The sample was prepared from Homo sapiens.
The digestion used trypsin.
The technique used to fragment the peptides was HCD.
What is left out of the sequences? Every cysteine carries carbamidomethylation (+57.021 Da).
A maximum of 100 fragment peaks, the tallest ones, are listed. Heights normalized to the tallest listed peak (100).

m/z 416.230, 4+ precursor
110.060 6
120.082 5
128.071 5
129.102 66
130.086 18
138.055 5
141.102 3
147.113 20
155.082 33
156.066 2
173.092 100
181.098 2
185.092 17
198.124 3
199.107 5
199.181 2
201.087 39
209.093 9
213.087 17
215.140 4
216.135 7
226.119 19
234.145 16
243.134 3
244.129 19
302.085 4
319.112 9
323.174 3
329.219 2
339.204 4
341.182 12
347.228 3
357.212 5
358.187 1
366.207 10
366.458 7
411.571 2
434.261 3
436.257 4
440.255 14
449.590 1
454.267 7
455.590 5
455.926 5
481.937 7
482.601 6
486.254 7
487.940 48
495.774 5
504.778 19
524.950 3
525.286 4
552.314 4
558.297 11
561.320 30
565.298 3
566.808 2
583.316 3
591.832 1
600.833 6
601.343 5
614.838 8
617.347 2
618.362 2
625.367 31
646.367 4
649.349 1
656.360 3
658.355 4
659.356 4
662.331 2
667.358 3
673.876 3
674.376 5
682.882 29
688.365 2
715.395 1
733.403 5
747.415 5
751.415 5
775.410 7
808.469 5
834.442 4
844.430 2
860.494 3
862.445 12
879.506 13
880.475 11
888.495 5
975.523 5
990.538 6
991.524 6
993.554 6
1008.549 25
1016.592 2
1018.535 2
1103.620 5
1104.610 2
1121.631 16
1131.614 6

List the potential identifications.
AEPDKIEAFRASLSK
Confidence: highly likely

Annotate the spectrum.
immonium F 120.082
y1-H2O 129.102
y1-NH3 130.086
y1 147.113
a2 173.092
PD-CO internal 185.092
b2 201.087
PD internal 213.087
IE-CO internal 215.140
y2-H2O 216.135
y2 234.145
IE internal 243.134
DK internal 244.129
y3-H2O 329.219
PDK internal 341.182
y3 347.228
DKI internal 357.212
y13 4+ 366.207
y13 4+ isotope 366.458
y4 434.261
y8 2+ 440.255
PDKI internal 454.267
y12 3+ 455.590
y12 3+ isotope 455.926
DKIE internal 486.254
y13 3+ 487.940
y9-H2O 2+ 495.774
y9 2+ 504.778
y10-H2O 2+ 552.314
y10 2+ 561.320
y11 2+ 625.367
y12-H2O 2+ 673.876
y12-H2O 2+ isotope 674.376
y12 2+ 682.882
y7 808.469
y8 879.506
y9-H2O 990.538
y9-NH3 991.524
y9 1008.549
y10-H2O 1103.620
y10-NH3 1104.610
y10 1121.631